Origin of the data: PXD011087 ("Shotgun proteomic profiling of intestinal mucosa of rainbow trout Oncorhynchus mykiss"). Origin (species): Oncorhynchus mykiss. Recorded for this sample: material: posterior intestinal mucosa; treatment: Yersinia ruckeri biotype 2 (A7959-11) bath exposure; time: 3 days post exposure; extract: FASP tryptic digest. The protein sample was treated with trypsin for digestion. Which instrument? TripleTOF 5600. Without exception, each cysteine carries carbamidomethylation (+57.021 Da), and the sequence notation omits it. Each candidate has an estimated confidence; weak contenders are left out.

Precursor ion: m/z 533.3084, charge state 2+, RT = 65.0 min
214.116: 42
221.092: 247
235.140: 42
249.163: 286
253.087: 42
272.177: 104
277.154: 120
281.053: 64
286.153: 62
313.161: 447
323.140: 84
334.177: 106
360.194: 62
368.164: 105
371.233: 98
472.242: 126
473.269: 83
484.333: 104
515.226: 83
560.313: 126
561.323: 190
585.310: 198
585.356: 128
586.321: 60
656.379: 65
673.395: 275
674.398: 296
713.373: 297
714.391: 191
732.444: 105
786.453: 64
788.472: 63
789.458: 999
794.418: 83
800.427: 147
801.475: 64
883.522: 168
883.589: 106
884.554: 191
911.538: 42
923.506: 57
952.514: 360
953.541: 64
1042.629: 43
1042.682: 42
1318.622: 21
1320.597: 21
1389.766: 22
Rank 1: IYGFTLVPR, near certain
PTMs: none; Precursor error: +0.4 ppm; Backbone bonds with an ion: 6 of 8; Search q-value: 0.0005; Taxon: Oncorhynchus mykiss; Observed mass: 1064.602 Da; Order not fixed by the main ion series: F4-T5, P8-R9
Fragment annotation:
a2 249.163
y2 272.177
b2 277.154
b3 334.177
y3 371.233
y4 484.333
y6 732.444
y7 789.458
y8 952.514